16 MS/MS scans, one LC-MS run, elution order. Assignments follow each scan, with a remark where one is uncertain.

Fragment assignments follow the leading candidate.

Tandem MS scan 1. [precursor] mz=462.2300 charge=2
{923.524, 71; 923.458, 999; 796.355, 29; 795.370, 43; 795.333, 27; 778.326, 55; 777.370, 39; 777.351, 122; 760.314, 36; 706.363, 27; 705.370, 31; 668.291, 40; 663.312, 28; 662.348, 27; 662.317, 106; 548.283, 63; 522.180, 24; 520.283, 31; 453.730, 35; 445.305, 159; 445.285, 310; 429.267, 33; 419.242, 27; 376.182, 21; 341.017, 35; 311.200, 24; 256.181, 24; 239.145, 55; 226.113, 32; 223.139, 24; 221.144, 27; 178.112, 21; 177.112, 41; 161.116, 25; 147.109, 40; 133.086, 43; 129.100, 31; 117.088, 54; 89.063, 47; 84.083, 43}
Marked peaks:
ion	m/z
y3+ +NDK	376.182
y5+ +YE	668.291
b2+ +VR	256.181
b3+ +Y	419.242
b4+ +E	548.283
b5+ +N	662.317
b6+ +D	777.351
b6-NH3+	760.314
precursor+	923.458
Top hit: VRYENDK - 0.90
Error: -5.8 ppm

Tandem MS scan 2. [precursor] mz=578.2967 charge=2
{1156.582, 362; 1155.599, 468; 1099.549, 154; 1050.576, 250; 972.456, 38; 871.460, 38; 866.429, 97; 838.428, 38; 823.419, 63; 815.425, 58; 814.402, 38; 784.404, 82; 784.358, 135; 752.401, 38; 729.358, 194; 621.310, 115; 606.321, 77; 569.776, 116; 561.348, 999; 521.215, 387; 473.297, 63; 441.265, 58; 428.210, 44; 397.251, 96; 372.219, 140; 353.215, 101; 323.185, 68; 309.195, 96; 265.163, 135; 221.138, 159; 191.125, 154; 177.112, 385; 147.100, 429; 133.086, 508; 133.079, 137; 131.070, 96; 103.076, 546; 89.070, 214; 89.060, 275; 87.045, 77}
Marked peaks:
ion	m/z
y3+ +PQK	372.219
y5+ +AY	606.321
b7+	621.310
b8+ +Y	784.358
precursor-NH3++	569.776
Top hit: GVQGHAAYPQK - 0.85 or another sequence or form - 0.15
Error: -3.8 ppm

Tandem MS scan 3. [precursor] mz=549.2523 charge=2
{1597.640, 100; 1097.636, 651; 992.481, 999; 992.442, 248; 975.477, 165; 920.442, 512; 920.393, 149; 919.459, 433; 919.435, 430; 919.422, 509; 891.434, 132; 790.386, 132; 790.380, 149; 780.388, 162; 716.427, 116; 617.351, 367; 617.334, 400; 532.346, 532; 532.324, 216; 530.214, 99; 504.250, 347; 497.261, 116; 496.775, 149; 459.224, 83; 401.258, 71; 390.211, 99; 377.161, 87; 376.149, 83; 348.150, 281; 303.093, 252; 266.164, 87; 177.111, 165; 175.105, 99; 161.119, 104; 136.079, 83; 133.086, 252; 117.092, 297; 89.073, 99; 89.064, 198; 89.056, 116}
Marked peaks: no assignments
Top hit: unknown

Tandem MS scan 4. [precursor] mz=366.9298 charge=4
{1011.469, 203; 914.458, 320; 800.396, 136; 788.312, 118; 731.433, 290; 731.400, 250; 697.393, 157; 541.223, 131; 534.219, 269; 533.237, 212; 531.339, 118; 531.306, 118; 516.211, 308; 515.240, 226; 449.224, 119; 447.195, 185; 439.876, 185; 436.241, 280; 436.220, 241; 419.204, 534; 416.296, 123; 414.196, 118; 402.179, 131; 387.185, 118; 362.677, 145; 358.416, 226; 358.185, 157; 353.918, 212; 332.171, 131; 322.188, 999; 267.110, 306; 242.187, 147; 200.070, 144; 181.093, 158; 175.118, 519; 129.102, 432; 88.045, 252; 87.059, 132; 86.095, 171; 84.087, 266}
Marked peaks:
ion	m/z
y1+ +R	175.118
y2+ +F	322.188
b2+ +LK	242.187
b8+	914.458
b9++ +D	515.240
y3-NH3+	419.204
y4-H2O+	533.237
b8-NH3++	449.224
b9-H2O+	1011.469
precursor-NH3++++	362.677
int(KEE)	387.185
Imm-L/I	86.095
Top hit: LKEEKGDNDNFR - 0.90
Error: -7.1 ppm

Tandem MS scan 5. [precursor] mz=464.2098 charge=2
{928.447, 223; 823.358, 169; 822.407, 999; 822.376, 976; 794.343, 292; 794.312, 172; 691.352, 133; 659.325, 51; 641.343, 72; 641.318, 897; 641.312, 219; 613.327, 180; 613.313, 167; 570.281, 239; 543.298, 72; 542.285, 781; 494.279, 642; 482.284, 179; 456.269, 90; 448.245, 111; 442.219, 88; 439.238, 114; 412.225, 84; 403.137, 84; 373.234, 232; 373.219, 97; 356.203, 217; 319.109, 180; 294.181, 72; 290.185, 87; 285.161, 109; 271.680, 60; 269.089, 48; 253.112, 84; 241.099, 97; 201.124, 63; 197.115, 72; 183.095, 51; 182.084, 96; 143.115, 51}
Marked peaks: no assignments
Top hit: none found

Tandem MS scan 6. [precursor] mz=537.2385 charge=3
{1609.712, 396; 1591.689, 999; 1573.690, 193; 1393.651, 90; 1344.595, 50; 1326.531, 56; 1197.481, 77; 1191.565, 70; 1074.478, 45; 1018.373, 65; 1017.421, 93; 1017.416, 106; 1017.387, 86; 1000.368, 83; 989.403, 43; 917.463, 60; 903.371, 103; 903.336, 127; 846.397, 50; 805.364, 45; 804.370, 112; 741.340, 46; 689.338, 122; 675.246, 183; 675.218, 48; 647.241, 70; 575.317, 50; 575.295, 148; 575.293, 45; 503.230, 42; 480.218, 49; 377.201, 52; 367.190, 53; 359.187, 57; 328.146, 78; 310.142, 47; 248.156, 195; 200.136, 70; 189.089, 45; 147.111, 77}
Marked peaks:
ion	m/z
y1+ +K	147.111
y2+ +T	248.156
y3+ +E	377.201
y5+ +PT	575.295
y6+ +N	689.338
y7+ +D	804.370
y8+ +L	917.463
y10+ +HH	1191.565
y12+ +SD	1393.651
y3-H2O+	359.187
b6-H2O+	675.246
b8-H2O+	903.371
b9-H2O+	1017.416
b9-NH3+	1018.373
a2+	189.089
int(PTE)	328.146
int(HLDN)	480.218
int(DHHL)	503.230
Top hit: ESSDHHLDNPTETK - 0.99
Error: -4.9 ppm

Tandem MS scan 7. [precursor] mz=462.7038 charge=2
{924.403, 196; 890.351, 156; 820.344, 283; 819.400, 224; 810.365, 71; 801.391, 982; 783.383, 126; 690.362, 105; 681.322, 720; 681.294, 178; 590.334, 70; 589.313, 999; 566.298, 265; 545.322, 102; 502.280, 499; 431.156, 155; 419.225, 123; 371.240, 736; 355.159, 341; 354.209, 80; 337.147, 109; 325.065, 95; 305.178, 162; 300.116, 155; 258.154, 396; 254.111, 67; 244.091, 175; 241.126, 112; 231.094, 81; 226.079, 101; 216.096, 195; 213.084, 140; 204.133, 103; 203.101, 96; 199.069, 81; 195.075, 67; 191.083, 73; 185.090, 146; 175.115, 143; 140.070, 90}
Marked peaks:
ion	m/z
y2+ +GK	204.133
y3+ +T	305.178
y4+ +N	419.225
y5+ +F	566.298
y6+ +D	681.322
y7+ +E	810.365
b2+ +NE	244.091
b2-H2O+	226.079
a2+	216.096
precursor+	924.403
Top hit: NEDFNTGK - 0.99
Error: -5.9 ppm

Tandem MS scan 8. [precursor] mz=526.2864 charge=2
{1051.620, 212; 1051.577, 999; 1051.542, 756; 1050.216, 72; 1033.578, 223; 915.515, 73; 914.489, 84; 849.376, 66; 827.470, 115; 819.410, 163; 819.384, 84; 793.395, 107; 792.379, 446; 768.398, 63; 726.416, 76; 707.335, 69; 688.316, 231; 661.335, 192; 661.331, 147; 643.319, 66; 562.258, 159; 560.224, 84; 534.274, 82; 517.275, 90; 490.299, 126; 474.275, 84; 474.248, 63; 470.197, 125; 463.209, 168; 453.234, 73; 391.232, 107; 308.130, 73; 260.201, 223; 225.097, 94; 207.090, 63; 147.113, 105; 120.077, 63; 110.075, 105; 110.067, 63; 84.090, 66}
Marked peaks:
ion	m/z
y1+ +K	147.113
y2+ +L	260.201
y3+ +M	391.232
y4+ +V	490.299
y6+ +HV	726.416
y7+ +T	827.470
y8+ +S	914.489
b2+ +HS	225.097
b4+ +TH	463.209
b6+ +VV	661.335
b7+ +M	792.379
b8++ +L	453.234
b2-H2O+	207.090
b3-H2O+	308.130
b6-H2O+	643.319
precursor-H2O++	517.275
Top hit: HSTHVVMLK - 0.99
Error: -5.9 ppm

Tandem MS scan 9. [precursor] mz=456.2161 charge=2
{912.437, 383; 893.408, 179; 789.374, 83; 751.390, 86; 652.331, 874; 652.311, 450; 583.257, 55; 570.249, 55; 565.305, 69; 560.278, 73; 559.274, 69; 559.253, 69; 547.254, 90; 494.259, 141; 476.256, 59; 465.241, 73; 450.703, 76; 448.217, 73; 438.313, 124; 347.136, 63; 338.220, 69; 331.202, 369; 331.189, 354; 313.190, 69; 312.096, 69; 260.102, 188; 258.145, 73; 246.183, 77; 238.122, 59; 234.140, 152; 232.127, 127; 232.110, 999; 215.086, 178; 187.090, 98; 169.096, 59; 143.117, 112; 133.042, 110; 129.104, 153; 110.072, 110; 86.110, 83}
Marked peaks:
ion	m/z
y3+ +PSK	331.202
y4+ +Y	494.259
y5+ +A	565.305
y6+ +S	652.331
y7+ +V	751.390
b2+ +C[Carbamidomethyl]V	260.102
b3+ +S	347.136
y3-H2O+	313.190
y4-H2O+	476.256
a1+	133.042
a2+	232.110
int(VSA)	258.145
Top hit: C[Carbamidomethyl]VSAYPSK - 0.99
Error: -4.6 ppm

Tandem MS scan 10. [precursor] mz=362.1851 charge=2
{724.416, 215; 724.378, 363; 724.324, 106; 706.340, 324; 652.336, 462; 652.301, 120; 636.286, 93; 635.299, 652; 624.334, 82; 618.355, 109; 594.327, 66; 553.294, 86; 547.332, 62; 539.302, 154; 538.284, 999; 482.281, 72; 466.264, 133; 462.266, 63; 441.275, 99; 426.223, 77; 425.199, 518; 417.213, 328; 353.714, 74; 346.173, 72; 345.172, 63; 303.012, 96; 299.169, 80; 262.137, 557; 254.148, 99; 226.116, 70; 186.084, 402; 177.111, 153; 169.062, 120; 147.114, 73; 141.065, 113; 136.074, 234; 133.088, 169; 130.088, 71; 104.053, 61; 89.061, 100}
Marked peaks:
ion	m/z
y1+ +K	147.114
y2+ +D	262.137
y3+ +Y	425.199
y4+ +L	538.284
b3+ +GGA	186.084
b4+ +L	299.169
y1-NH3+	130.088
Imm-Y	136.074
Top hit: GGALYDK - 0.85 or another sequence or form - 0.15
Error: -5.9 ppm

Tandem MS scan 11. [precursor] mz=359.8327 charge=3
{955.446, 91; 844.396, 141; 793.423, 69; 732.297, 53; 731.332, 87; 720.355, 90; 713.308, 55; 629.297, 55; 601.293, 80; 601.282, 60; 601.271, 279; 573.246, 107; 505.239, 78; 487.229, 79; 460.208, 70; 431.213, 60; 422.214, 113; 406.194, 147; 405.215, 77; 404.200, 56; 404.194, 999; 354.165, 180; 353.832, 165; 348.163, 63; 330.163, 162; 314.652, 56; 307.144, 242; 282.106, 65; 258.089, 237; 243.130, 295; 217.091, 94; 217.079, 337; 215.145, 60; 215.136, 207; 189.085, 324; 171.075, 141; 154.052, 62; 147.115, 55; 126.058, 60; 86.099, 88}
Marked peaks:
ion	m/z
y1+ +K	147.115
y2+ +C[Carbamidomethyl]	307.144
y3+ +P	404.194
y4+ +T	505.239
y7++ +LEN	431.213
b2+ +SE	217.079
b3+ +L	330.163
b5+ +EN	573.246
y4-H2O+	487.229
y5-H2O+	601.271
y7-NH3+	844.396
a2+	189.085
precursor-H2O+++	353.832
precursor-NH3+++	354.165
int(EL-CO)	215.136
int(EL)	243.130
int(PC[Carbamidomethyl])	258.089
Imm-L/I	86.099
Top hit: SELENTPC[Carbamidomethyl]K - 0.99
Error: -4.2 ppm

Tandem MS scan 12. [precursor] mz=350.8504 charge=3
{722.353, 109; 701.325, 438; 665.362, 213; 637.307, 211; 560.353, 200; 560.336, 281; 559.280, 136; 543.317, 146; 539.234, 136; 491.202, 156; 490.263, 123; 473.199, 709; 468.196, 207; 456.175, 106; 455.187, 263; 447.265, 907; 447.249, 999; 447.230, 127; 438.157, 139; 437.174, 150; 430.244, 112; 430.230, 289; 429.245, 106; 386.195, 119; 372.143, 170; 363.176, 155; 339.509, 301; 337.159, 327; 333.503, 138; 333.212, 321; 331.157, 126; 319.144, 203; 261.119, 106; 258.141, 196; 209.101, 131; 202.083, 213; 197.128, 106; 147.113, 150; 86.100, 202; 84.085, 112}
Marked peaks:
ion	m/z
y1+ +K	147.113
y3+ +SV	333.212
y4+ +N	447.249
y5+ +L	560.336
b2+ +NS	202.083
b5+ +STT	491.202
y4-H2O+	429.245
y4-NH3+	430.230
y5-NH3+	543.317
b4-H2O+	372.143
b5-H2O+	473.199
a3+	261.119
Top hit: NSSTTLNSVK - 0.99
Error: -5.6 ppm

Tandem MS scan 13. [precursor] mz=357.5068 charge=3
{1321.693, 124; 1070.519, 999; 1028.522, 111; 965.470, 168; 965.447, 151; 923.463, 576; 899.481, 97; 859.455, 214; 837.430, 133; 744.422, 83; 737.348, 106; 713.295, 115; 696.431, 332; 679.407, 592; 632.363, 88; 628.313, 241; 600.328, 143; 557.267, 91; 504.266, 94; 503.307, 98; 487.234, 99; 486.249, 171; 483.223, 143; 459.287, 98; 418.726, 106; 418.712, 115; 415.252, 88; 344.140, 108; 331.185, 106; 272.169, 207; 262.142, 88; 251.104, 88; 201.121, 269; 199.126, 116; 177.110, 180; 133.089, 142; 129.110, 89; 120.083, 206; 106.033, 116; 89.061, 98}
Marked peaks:
ion	m/z
y2+ +DK	262.142
y4+ +LE	504.266
y5+ +K	632.363
y7++ +GM[Oxidation]	418.712
y8+ +S	923.463
y4-H2O+	486.249
y4-NH3+	487.234
y8-CH4SO+	859.455
precursor+	1070.519
Imm-F	120.083
Top hit: FSGM[Oxidation]KLEDK - 0.40 or another sequence or form - 0.60

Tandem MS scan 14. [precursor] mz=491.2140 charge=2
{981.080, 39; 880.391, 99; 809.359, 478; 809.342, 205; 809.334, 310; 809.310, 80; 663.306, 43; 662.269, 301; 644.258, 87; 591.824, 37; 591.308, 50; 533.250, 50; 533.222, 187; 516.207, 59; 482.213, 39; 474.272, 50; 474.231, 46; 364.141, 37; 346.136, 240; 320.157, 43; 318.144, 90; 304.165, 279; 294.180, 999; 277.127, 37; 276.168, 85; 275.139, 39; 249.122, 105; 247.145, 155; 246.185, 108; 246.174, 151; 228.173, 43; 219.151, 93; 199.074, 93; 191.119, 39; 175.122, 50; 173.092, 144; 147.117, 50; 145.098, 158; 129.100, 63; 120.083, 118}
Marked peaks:
ion	m/z
y1+ +R	175.122
y2+ +E	304.165
y4+ +ND	533.222
y5+ +E	662.269
y6+ +F	809.342
y7+ +A	880.391
b2+ +TA	173.092
b3+ +F	320.157
y4-NH3+	516.207
y5-H2O+	644.258
a2+	145.098
precursor-H2O++	482.213
Imm-F	120.083
Top hit: TAFENDER - 0.99
Error: -6.6 ppm

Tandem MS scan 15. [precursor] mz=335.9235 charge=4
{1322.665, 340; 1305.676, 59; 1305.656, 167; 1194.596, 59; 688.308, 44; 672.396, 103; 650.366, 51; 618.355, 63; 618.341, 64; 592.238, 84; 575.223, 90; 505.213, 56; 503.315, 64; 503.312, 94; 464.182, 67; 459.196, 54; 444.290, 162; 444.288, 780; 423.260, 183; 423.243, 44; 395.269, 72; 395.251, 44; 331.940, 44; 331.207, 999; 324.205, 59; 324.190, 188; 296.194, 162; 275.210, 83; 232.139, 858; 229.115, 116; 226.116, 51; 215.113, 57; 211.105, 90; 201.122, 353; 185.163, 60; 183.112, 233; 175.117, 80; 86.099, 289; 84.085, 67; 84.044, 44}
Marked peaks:
ion	m/z
y2+ +KK	275.210
y4+ +LD	503.315
b10+	1194.596
Imm-E-H2O	84.044
Imm-L/I	86.099
Top hit: EQHESLNLDKK - 0.90
Error: -6.2 ppm

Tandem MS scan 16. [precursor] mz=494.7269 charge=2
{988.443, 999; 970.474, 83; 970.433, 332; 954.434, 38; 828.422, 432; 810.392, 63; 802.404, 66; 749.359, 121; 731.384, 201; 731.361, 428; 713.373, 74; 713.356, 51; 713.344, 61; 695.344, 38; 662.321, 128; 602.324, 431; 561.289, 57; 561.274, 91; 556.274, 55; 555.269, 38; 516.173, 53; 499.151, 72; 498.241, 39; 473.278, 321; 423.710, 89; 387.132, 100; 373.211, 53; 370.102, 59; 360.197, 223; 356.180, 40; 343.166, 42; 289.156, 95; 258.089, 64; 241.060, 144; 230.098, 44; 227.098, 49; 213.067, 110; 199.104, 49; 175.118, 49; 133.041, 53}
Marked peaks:
ion	m/z
y1+ +R	175.118
y2+ +N	289.156
y3+ +A	360.197
y4+ +L	473.278
y5+ +E	602.324
y6+ +E	731.361
y7+ +P	828.422
b2+ +C[Carbamidomethyl]P	258.089
b3+ +E	387.132
b4+ +E	516.173
y3-NH3+	343.166
y6-H2O+	713.356
y7-H2O+	810.392
a1+	133.041
a2+	230.098
precursor+	988.443
Top hit: C[Carbamidomethyl]PEELANR - 0.99
Error: -5.2 ppm

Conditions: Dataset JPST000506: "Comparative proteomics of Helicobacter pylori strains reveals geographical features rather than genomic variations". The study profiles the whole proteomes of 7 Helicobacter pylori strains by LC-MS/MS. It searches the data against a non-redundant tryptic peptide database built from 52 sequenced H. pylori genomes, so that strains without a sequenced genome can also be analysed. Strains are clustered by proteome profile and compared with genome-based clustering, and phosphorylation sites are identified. Sample details: organism: Helicobacter pylori. enzyme=trypsin.